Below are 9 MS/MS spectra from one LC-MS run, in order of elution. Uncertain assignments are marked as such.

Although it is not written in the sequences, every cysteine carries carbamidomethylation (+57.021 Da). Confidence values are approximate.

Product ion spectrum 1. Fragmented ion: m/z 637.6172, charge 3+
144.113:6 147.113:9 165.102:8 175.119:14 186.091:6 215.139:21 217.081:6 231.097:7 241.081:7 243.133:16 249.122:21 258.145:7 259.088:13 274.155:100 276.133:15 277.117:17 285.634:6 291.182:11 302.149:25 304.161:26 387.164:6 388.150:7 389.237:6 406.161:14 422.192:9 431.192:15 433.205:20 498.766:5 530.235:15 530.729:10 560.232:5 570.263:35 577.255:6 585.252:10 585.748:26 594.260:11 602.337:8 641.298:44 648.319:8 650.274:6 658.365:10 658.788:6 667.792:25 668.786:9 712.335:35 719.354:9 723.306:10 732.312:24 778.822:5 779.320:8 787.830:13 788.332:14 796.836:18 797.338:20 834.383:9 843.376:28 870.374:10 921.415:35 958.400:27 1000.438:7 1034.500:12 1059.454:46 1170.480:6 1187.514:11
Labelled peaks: y(1) +R (175.12), y(2) +E (304.16), y(3) +E (433.21), y(4) +H (570.26), y(4) 2+ (285.63), y(5) +A (641.30), y(6) +A (712.34), y(7) +M (843.38), y(7) 2+ (422.19), y(8) +D (958.40), y(9) +T (1059.45), y(9) 2+ (530.24), y(10) +Q (1187.51), y(10) 2+ (594.26), y(11) 2+ +F (667.79), y(12) 2+ +E (732.31), y(13) 2+ +E (796.84), y(14) 2+ +F (870.37), b(4) (577.26), y(4)-NH3 2+ (277.12), y(10)-NH3 (1170.48), y(10)-H2O 2+ (585.25), y(10)-NH3 2+ (585.75), y(11)-H2O 2+ (658.79), y(12)-H2O 2+ (723.31), y(13)-H2O 2+ (787.83), y(13)-NH3 2+ (788.33), b(2)-NH3 (302.15), b(3)-NH3 (431.19), b(4)-NH3 (560.23), b(6)-H2O (834.38), a(1) (144.11), a(2) (291.18), internal TD (217.08), internal FQ (276.13), internal FEE-H2O (388.15), internal FEE (406.16), y(13) 2+ isotope (797.34)
Leading candidate: [+43.0058]-KFEEFQTDMAAHEER
Assignment confidence: very strong
Also possible: none in contention

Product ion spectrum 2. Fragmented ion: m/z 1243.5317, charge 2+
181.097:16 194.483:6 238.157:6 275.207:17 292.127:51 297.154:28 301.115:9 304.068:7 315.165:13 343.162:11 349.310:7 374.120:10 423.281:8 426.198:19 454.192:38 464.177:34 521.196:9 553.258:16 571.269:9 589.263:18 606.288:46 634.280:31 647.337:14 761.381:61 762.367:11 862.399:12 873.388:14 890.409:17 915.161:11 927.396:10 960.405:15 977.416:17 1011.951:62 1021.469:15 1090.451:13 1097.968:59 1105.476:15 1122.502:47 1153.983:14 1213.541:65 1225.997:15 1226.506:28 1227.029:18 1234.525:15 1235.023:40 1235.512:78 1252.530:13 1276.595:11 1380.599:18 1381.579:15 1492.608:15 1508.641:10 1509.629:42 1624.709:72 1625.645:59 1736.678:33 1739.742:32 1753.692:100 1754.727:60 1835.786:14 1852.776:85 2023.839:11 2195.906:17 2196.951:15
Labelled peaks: y(2) +KK (275.21), y(5) +NEE (647.34), y(6) +N (761.38), y(7) +E (890.41), y(8) +M (1021.47), y(9) +T (1122.50), y(11) +EE (1380.60), y(12) +E (1509.63), y(14) +ED (1753.69), y(15) +V (1852.78), y(17) 2+ +GI (1011.95), y(19) 2+ +GD (1097.97), b(2) +YQ (292.13), b(4) +GD (464.18), b(5) +G (521.20), b(6) +I (634.28), b(8) +VE (862.40), b(9) +D (977.42), b(11) +EE (1235.51), y(7)-NH3 (873.39), y(9)-NH3 (1105.48), y(12)-NH3 (1492.61), y(14)-NH3 (1736.68), b(9)-NH3 (960.41), a(6) (606.29), p-H2O 2+ (1234.53), p-NH3 2+ (1235.02), internal QGD (301.12), internal GDGI (343.16), internal EDE (374.12)
Leading candidate: YQGDGIVEDEEETMENNEEKK
Assignment confidence: very strong
Also possible: none in contention

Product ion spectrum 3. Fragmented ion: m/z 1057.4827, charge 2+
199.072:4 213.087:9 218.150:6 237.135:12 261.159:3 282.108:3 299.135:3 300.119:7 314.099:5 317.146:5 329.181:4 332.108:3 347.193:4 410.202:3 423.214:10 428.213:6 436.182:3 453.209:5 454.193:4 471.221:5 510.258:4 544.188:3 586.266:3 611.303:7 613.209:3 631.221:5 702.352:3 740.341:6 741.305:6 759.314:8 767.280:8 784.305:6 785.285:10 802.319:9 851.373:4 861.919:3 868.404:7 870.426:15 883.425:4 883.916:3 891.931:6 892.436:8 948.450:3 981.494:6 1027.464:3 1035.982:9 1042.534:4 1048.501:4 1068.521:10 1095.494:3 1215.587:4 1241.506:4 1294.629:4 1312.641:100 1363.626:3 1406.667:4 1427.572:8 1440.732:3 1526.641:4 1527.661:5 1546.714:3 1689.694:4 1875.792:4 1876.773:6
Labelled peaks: y(2) +AK (218.15), y(3) +E (347.19), y(4) +Y (510.26), y(5) +T (611.30), y(6) +E (740.34), y(7) +Q (868.40), y(8) +L (981.49), y(9) +S (1068.52), y(10) +F (1215.59), y(11) +P (1312.64), y(15) 2+ (891.93), b(3) +DTD (332.11), b(5) +PD (544.19), b(6) +S (631.22), b(7) +K[+43.0058] (802.32), y(3)-H2O (329.18), y(7)-NH3 (851.37), y(11)-H2O (1294.63), y(15)-NH3 2+ (883.43), b(2)-H2O (199.07), b(3)-H2O (314.10), b(6)-H2O (613.21), b(7)-H2O (784.31), internal DP (213.09), internal PDS-H2O (282.11), internal PDS (300.12), internal PDSK[+43.0058] (471.22), y(15) 2+ isotope (892.44)
Leading candidate: DTDPDSK[+43.0058]PFSLQETYEAK
Assignment confidence: very strong
Also possible: none in contention

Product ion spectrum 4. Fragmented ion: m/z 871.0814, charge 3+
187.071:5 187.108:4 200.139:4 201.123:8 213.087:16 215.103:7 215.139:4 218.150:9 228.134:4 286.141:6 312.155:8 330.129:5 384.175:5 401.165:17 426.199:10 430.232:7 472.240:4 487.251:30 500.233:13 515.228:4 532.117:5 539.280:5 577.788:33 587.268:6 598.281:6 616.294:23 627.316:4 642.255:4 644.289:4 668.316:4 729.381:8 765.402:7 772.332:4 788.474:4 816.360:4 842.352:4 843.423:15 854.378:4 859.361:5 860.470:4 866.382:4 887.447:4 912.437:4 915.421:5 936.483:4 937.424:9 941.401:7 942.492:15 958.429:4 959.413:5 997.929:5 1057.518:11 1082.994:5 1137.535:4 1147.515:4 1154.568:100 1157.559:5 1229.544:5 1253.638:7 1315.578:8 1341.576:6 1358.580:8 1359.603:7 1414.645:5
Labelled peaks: y(2) +AK (218.15), y(4) +PD (430.23), y(5) +G (487.25), y(6) +E (616.29), y(7) +I (729.38), y(8) +N (843.42), y(9) +V (942.49), y(10) +D (1057.52), y(11) +P (1154.57), y(11) 2+ (577.79), y(12) +V (1253.64), y(12) 2+ (627.32), b(2) +AD (187.07), b(3) +V (286.14), b(4) +D (401.17), b(5) +V (500.23), b(6) +S (587.27), b(7) +G (644.29), b(9) +PK[+43.0058] (912.44), b(12) +MDA (1229.54), b(13) +E (1358.58), y(2)-H2O (200.14), y(2)-NH3 (201.12), y(6)-H2O (598.28), y(11)-NH3 (1137.54), b(13)-NH3 (1341.58), b(21)-NH3 2+ (1082.99), a(5) (472.24), internal VS (187.11), internal PD (213.09), internal DV (215.10), internal NI (228.13), internal VPD (312.16), internal DVD (330.13), internal PDVN (426.20), internal PK[+43.0058]MD (515.23), internal PDVNI (539.28)
Leading candidate: ADVDVSGPK[+43.0058]MDAEVPDVNIEGPDAK
Assignment confidence: very strong
Also possible: none in contention

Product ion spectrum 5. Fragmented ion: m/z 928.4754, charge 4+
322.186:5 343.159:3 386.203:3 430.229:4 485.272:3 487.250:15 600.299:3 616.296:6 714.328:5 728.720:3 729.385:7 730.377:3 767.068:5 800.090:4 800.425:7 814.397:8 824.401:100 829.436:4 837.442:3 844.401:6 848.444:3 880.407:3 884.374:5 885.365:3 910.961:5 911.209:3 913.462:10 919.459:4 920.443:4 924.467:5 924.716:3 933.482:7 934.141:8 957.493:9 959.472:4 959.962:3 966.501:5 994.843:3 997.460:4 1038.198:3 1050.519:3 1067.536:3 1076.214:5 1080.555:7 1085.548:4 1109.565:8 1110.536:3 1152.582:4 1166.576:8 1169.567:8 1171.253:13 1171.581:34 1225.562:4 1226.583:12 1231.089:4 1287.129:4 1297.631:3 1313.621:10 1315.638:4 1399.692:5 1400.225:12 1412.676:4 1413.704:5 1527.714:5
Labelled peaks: y(4) (430.23), y(5) +G (487.25), y(6) +E (616.30), y(7) +I (729.39), y(8) +D (844.40), y(9) +I (957.49), y(11) +PD (1169.57), y(12) +G (1226.58), y(13) +S (1313.62), y(14) +V (1412.68), y(15) +D (1527.71), y(19) 2+ (959.47), y(25) 2+ (1287.13), y(27) 2+ +PK (1399.69), y(27) 3+ (933.48), y(28) 3+ +V (966.50), y(31) 3+ +DVD (1076.21), y(34) 3+ +GEV (1171.25), b(4) (386.20), b(5) +V (485.27), b(6) +D (600.30), b(8) +VD (814.40), b(9) +V (913.46), b(21) 3+ (728.72), b(22) 3+ +D (767.07), b(23) 3+ +V (800.09), b(29) 3+ (994.84), b(23) 3+ isotope (800.43), y(34) 3+ isotope (1171.58)
Leading candidate: AKGEVDVDVPKLEGDLKGPHVDVSGPDIDIEGPEGK
Assignment confidence: very strong
Also possible: none in contention

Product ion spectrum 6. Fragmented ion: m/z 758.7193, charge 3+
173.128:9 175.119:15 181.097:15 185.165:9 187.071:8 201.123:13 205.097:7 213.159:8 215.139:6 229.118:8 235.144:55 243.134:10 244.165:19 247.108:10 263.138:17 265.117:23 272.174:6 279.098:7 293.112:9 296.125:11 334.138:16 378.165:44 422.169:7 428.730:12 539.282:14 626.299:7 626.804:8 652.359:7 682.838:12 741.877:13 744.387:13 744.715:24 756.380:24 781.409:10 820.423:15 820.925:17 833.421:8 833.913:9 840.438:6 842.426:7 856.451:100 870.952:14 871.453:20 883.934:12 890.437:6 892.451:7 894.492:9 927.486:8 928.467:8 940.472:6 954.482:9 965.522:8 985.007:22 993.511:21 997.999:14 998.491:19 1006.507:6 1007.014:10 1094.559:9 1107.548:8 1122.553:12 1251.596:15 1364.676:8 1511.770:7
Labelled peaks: y(1) +R (175.12), y(8) (856.45), y(8) 2+ (428.73), y(9) +H (993.51), y(10) +E (1122.55), y(11) +E (1251.60), y(11) 2+ (626.30), y(12) +L (1364.68), y(12) 2+ (682.84), y(13) +F (1511.77), y(13) 2+ (756.38), y(14) 2+ +K (820.42), y(15) 2+ +T (870.95), y(16) 2+ +L (927.49), y(17) 2+ +D (985.01), b(7)-H2O (892.45), b(8)-NH3 (1006.51), y(11) 2+ isotope (626.80), y(14) 2+ isotope (820.93), y(15) 2+ isotope (871.45)
Leading candidate: [+43.0058]-VYDLTKFLEEHPGGEEVLR
Assignment confidence: very strong
Also possible: none in contention

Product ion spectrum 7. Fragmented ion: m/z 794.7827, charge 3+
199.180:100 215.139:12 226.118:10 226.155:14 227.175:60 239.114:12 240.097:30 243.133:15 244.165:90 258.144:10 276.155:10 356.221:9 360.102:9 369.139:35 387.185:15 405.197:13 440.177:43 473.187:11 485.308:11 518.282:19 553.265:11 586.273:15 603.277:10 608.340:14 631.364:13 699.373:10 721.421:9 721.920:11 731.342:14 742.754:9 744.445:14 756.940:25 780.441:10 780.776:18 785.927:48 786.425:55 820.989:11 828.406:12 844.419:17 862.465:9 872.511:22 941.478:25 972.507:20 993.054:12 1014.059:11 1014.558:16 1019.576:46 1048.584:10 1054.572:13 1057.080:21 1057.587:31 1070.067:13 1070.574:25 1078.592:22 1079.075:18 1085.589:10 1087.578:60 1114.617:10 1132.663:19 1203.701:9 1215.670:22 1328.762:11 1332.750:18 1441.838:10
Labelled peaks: y(2) +PK (244.17), y(4) +QI (485.31), y(7) +YVD (862.47), y(9) +PQ (1087.58), y(10) +K (1215.67), y(10) 2+ (608.34), y(11) +I (1328.76), y(12) +I (1441.84), y(12) 2+ (721.42), y(13) 2+ +A (756.94), y(14) 2+ +K (820.99), y(18) 2+ (1057.08), y(19) 3+ +L (742.75), b(9) (1054.57), y(2)-H2O (226.16), y(8)-H2O (972.51), internal EDD (360.10), internal LEDD (473.19), internal PQYVD (603.28), y(12) 2+ isotope (721.92), y(18) 2+ isotope (1057.59)
Leading candidate: [+43.0058]-ILEDDLKAIIKPQYVDQIPK
Assignment confidence: weak
Also possible: ILEDDLK[+43.0058]AIIKPQYVDQIPK - weak

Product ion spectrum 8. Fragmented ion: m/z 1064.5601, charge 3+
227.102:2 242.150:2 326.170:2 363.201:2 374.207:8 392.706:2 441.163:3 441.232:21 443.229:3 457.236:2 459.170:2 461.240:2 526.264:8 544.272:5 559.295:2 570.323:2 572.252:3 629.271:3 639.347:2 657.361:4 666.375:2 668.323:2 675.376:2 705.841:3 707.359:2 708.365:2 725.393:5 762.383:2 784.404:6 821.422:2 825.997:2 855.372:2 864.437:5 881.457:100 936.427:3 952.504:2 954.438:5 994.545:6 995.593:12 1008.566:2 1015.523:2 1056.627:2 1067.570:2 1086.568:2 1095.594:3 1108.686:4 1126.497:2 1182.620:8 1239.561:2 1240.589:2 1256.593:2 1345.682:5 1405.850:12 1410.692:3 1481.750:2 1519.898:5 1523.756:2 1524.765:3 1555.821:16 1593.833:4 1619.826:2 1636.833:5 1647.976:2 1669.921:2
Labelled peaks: y(4) (559.30), y(6) +PQ (784.40), y(6) 2+ (392.71), y(7) +P (881.46), y(7) 2+ (441.23), y(8) +L (994.55), y(9) +T (1095.59), y(10) +S (1182.62), y(11) +Y (1345.68), y(13) +PL (1555.82), b(4) (459.17), b(5) +L (572.25), b(6) +G (629.27), b(8) +PE (855.37), b(9) +V (954.44), b(11) +GD (1126.50), b(12) +I (1239.56), b(13) 2+ +K[+43.0058] (705.84), b(14) +I (1523.76), b(14) 2+ (762.38), b(15) +I (1636.83), y(7)-NH3 (864.44), b(4)-H2O (441.16), b(9)-H2O (936.43), b(15)-NH3 (1619.83), internal PE (227.10), internal PEV (326.17), internal PLY (374.21), internal PLYS (461.24), b(14) isotope (1524.77)
Leading candidate: EVDDLGPEVGDIK[+43.0058]IIPLYSTLPPQQQQR
Assignment confidence: very strong
Also possible: none in contention

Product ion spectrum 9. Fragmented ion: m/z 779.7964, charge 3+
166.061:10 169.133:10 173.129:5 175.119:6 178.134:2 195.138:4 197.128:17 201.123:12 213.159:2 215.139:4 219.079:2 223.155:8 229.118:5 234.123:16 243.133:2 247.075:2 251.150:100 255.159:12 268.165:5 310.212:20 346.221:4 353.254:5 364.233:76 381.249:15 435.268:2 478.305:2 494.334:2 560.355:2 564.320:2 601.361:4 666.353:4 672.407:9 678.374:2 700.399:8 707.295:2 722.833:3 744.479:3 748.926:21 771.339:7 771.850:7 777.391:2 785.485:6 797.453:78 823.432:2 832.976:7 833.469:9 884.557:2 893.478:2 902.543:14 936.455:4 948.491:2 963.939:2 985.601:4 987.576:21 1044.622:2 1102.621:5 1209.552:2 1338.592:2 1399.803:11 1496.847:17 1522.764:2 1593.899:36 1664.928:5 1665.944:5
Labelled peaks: y(1) +R (175.12), y(3) +LF (435.27), y(4) +E (564.32), y(7) +PLK (902.54), y(9) +AE (1102.62), y(12) +PSL (1399.80), y(12) 2+ (700.40), y(13) +P (1496.85), y(13) 2+ (748.93), y(14) +P (1593.90), y(14) 2+ (797.45), y(15) +A (1664.93), y(15) 2+ (832.98), y(18) 2+ +PVI (987.58), b(2) +LH (251.15), b(3) +I (364.23), b(5) +PV (560.36), b(7) +IA (744.48), b(3)-H2O (346.22), a(2) (223.16), internal PV-CO (169.13), internal SL-CO (173.13), internal PV (197.13), internal SL (201.12), internal VI (213.16), internal EL-CO (215.14), internal EL (243.13), internal IPV (310.21), internal PVIA (381.25), internal PVIAP (478.31), y(15) isotope (1665.94)
Leading candidate: LHIPVIAPPPSLAEPLKELFR
Assignment confidence: very strong
Also possible: none in contention

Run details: Sample origin: Homo sapiens. The sample: strain: LoVo. The protease here was trypsin. Ions fragmented via HCD.